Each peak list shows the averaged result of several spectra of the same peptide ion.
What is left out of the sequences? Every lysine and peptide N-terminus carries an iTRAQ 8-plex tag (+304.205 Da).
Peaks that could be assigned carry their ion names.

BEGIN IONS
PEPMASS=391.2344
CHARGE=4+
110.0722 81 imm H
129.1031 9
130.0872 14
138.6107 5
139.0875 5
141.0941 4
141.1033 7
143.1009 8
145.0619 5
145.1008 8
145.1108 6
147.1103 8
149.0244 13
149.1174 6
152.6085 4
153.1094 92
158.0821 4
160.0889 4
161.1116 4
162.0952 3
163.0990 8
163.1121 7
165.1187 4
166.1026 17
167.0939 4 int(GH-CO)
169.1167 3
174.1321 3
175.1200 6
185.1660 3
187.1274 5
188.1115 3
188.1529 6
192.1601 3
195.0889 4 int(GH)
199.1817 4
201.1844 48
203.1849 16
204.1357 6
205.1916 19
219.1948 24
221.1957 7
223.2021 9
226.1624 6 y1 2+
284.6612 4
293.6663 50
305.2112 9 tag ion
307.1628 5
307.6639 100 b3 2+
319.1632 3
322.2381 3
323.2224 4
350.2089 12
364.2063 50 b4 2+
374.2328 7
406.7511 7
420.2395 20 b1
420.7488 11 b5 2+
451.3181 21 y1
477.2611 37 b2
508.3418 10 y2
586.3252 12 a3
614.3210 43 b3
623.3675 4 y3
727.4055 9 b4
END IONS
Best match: DGHLIVN[Deamidated]GK, probability 99%
Modified residues: deamidation on N7
Chemical formula: C55[13C]14H116N18[15N]2O20
Intensity explained: 46%
Backbone bonds with an ion: 8 of 8
Protein match: Glyceraldehyde-3-phosphate dehydrogenase A (gapA, P0A9B2)
Position in protein: 62-70
Organism: Escherichia coli
Order not shown by the fragments: none

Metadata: Sample species: Escherichia coli. Fragmentation = HCD.